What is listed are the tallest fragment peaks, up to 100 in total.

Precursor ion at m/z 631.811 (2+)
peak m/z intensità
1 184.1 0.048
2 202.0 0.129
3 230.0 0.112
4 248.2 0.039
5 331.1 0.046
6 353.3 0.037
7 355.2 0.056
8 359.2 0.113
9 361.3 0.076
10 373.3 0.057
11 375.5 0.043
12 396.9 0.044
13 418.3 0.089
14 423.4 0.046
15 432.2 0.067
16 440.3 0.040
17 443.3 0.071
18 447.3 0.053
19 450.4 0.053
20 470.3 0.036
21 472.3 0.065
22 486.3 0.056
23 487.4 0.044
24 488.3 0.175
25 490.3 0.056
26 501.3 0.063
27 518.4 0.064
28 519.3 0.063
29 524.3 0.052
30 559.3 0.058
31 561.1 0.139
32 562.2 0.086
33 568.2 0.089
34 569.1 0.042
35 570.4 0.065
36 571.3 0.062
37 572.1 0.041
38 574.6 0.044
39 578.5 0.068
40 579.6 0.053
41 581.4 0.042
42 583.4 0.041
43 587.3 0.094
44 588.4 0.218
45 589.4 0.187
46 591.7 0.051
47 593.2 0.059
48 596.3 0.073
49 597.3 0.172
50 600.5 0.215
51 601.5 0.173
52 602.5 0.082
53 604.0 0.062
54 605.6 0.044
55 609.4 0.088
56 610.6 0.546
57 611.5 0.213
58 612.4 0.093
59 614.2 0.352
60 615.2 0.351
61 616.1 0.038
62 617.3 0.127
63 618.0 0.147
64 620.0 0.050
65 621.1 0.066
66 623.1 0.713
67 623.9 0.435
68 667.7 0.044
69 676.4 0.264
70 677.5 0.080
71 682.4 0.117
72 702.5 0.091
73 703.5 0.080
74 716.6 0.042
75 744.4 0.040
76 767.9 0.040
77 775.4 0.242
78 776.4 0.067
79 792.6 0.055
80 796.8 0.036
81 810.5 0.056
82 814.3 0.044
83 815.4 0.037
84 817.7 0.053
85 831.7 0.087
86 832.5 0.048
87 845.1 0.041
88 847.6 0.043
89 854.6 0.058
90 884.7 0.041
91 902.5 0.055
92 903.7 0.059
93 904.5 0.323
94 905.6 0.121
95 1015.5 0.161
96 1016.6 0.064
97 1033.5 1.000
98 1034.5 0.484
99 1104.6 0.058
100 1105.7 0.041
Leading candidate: (+57.02)-TAEEVDEALTK [0.55]
Measured neutral mass: 1261.607 Da
Peaks accounted for: {"202.0": "a2", "230.0": "b2", "248.2": "y2", "331.1": "a3", "359.2": "b3", "361.3": "y3", "432.2": "y4", "470.3": "b4-H2O", "488.3": "b4", "587.3": "b5", "623.1": "parent-H2O++", "676.4": "y6", "677.5": "y6 M+1", "775.4": "y7", "776.4": "y7 M+1", "902.5": "b8", "904.5": "y8", "905.6": "y8 M+1", "1015.5": "b9", "1033.5": "y9", "1034.5": "y9 M+1", "1104.6": "y10", "1105.7": "y10 M+1"}

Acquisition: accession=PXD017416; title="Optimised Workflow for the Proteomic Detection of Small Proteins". organism=Bacillus subtilis subsp. subtilis str. 168. The protease here was trypsin. Fragmented by CID. Fragments were measured at unit resolution, so match them within 0.5 m/z.